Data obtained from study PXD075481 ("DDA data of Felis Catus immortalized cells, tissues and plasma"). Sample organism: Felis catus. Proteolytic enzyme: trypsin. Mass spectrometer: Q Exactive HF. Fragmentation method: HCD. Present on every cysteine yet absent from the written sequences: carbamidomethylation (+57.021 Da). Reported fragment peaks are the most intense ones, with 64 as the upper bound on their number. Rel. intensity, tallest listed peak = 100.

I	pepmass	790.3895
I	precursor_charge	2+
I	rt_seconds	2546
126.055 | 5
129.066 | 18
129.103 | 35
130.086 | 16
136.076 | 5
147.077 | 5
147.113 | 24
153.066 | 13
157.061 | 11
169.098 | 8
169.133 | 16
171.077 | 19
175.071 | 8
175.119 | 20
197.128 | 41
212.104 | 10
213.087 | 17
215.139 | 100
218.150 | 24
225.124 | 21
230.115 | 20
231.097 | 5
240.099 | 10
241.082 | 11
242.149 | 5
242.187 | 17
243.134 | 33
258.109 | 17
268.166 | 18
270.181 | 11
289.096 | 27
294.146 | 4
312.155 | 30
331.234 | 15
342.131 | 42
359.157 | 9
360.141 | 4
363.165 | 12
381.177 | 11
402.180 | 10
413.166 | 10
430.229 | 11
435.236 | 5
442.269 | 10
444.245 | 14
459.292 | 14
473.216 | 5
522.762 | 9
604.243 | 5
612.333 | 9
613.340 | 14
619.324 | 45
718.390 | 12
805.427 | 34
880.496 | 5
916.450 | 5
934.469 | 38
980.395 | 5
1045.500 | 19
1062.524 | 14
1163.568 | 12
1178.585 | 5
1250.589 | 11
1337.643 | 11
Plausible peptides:
  ELSSTQESVCQLAK | very strong, 99%
Mods: only the fixed ones
Calculated monoisotopic mass: 1578.7559 Da
Mass error: +5.4 ppm
Source protein: Huntingtin interacting protein 1 (HIP1, A0ABI7WAI4)
Position in protein: 604-617
Organism: Felis catus
Measured neutral mass: 1578.764 Da
Order taken from the database: E1-L2
Fragment ions: 129.103 [y(1)-H2O], 130.086 [y(1)-NH3], 147.077 [internal SS-CO], 147.113 [y(1)], 157.061 [internal SS-H2O], 175.071 [internal SS], 212.104 [internal TQ-H2O], 215.139 [a(2)], 218.150 [y(2)], 225.124 [b(2)-H2O], 230.115 [internal TQ], 240.099 [internal QE-H2O], 242.149 [internal QL], 243.134 [b(2)], 258.109 [internal QE], 289.096 [internal CQ], 312.155 [b(3)-H2O], 331.234 [y(3)], 359.157 [internal TQE], 402.180 [internal CQL], 442.269 [y(4)-NH3], 459.292 [y(4)], 473.216 [internal CQLA], 522.762 [y(9)-H2O^2], 619.324 [y(5)], 718.390 [y(6)], 805.427 [y(7)], 916.450 [y(8)-H2O], 934.469 [y(8)], 1045.500 [y(9)-NH3], 1062.524 [y(9)], 1163.568 [y(10)], 1250.589 [y(11)], 1337.643 [y(12)]